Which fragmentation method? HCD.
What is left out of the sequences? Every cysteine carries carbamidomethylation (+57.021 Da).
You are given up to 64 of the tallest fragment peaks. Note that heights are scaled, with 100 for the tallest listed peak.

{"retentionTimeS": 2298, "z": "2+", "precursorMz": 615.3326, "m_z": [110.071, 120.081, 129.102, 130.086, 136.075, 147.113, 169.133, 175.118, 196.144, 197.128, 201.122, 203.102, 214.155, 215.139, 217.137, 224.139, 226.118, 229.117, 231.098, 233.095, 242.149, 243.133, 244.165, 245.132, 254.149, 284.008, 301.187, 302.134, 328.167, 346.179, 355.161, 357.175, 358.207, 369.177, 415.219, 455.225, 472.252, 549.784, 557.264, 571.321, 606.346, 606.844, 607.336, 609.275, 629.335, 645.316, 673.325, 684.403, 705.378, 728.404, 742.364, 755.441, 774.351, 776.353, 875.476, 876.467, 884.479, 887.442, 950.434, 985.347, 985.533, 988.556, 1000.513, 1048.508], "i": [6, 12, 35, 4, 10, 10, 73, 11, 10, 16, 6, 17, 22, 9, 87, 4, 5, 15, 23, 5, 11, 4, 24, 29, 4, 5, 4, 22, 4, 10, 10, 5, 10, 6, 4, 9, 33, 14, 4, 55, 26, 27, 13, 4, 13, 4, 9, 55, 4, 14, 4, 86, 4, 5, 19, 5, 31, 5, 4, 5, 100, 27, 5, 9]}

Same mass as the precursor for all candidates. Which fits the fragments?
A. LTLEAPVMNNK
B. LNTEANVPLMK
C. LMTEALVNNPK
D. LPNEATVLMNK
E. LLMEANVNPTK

LMTEALVNNPK, choice C. How many b and y ions does each candidate match? 2 for A, 2 for B, 11 for C, 1 for D and 1 for E.

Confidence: confident
Assignments:
129.102 y(1)-H2O
130.086 y(1)-NH3
147.113 y(1)
203.102 int. TE-CO
217.137 a(2)
231.098 int. TE
233.095 int. MT
244.165 y(2)
245.132 b(2)
302.134 int. TEA
328.167 b(3)-H2O
346.179 b(3)
358.207 y(3)
415.219 int. TEAL
455.225 y(4)-NH3
472.252 y(4)
549.784 y(10)-H2O^2
571.321 y(5)
684.403 y(6)
755.441 y(7)
884.479 y(8)
985.533 y(9)